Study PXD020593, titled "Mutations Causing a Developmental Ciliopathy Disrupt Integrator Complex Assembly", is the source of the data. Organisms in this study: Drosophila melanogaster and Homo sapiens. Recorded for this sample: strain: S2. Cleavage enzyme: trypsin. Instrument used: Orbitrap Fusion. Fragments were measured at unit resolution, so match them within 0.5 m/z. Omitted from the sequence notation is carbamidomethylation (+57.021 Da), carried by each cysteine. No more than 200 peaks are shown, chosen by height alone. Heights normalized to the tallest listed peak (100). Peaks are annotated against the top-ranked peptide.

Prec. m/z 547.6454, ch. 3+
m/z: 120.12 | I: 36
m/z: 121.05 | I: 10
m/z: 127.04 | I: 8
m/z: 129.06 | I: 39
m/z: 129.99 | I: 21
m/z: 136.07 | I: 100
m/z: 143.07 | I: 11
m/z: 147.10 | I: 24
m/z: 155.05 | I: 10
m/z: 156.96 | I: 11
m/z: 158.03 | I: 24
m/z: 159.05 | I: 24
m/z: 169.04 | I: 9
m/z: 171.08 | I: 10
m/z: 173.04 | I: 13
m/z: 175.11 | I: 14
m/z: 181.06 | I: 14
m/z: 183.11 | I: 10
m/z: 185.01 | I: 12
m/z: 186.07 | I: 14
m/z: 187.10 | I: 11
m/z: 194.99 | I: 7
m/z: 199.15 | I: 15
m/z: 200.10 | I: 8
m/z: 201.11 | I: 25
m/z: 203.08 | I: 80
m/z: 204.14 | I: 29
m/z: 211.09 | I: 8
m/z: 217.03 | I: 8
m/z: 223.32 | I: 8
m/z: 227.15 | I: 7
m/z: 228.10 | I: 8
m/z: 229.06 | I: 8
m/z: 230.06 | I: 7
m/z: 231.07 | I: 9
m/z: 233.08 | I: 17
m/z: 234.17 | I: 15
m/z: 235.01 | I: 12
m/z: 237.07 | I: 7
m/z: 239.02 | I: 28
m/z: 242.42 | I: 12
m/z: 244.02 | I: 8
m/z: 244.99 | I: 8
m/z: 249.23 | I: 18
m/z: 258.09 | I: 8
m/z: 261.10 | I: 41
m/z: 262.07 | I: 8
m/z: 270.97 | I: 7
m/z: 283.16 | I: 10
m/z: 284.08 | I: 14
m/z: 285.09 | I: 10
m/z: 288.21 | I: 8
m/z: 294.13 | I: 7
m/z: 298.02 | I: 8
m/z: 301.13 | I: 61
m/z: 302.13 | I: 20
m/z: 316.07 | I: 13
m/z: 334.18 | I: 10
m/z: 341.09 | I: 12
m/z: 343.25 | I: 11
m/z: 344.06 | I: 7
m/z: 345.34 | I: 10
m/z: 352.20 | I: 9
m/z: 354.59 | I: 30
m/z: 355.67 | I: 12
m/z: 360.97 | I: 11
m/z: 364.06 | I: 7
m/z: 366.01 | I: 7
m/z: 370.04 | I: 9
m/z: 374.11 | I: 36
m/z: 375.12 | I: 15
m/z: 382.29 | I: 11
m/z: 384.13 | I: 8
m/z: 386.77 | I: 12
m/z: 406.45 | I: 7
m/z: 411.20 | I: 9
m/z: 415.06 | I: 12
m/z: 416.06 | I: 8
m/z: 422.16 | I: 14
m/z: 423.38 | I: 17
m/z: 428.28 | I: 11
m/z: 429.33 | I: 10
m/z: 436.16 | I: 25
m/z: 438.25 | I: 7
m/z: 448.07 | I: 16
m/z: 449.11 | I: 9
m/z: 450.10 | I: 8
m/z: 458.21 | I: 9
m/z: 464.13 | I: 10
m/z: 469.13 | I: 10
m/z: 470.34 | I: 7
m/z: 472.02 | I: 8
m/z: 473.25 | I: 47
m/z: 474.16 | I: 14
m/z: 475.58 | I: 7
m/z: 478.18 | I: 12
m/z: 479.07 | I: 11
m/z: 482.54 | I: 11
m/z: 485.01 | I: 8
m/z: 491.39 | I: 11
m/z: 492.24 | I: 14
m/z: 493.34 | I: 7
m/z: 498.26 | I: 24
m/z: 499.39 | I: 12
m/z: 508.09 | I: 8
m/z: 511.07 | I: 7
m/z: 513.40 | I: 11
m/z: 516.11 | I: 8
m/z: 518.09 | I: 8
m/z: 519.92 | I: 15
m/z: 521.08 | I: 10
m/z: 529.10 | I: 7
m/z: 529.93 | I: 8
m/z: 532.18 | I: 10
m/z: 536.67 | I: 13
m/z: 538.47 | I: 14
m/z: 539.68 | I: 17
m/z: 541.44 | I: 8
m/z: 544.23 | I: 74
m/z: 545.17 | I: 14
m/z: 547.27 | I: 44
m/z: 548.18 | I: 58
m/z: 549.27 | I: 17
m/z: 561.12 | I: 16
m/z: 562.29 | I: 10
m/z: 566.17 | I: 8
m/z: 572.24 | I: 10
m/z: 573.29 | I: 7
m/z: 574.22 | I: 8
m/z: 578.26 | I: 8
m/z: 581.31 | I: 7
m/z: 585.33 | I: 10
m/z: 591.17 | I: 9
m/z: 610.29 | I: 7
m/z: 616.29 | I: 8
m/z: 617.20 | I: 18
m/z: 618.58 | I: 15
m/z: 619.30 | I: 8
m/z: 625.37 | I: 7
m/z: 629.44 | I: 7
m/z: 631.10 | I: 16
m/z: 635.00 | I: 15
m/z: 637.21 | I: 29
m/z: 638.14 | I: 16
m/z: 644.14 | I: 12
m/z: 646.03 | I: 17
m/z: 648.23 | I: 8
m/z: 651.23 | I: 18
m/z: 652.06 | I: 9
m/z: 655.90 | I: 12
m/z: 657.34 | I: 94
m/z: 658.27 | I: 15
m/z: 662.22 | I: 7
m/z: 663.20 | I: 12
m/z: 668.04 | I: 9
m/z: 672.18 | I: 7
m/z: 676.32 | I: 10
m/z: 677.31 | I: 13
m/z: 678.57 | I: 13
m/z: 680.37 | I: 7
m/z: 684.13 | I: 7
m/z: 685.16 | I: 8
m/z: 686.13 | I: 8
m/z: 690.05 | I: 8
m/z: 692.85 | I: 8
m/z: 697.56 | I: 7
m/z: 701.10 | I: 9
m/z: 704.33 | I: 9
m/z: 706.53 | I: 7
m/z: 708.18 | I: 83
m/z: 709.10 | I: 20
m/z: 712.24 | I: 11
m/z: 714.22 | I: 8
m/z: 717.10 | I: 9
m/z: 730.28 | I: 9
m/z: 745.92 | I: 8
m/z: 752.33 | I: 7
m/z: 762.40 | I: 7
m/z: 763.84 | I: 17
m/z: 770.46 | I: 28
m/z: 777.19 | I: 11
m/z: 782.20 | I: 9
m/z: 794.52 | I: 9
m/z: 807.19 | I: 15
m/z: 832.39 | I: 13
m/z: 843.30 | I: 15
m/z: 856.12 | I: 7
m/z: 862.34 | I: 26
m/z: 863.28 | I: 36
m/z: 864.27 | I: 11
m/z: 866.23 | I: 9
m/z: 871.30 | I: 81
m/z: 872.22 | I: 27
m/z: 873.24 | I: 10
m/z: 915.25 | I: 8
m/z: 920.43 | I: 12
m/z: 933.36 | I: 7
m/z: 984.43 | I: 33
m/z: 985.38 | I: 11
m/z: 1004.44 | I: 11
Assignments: 129.06 -> y1-18; 136.07 -> Y immonium; 147.10 -> y1; 186.07 -> y2-18; 244.02 -> y3-17; 261.10 -> y3; 374.11 -> y4; 436.16 -> b7^2; 473.25 -> y5; 474.16 -> y5+i; 538.47 -> y11^2; 544.23 -> y6; 545.17 -> y6+i; 566.17 -> b4; 637.21 -> b5; 657.34 -> y7; 658.27 -> y7+i; 708.18 -> b6; 709.10 -> b6+i; 770.46 -> y8; 871.30 -> b7; 872.22 -> b7+i; 984.43 -> b8; 985.38 -> b8+i; 1004.44 -> y10
Proposed sequence: M[Oxidation]RYVAAYLLAVLGGK - near certain
Molecular formula: C76H125N19O19S
Precursor mass error: +1.5 ppm
Explained intensity: 29%
Bonds covered: 10 of 14
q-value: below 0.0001
Precursor neutral mass: 1639.914 Da
Order taken from the database: M1-V4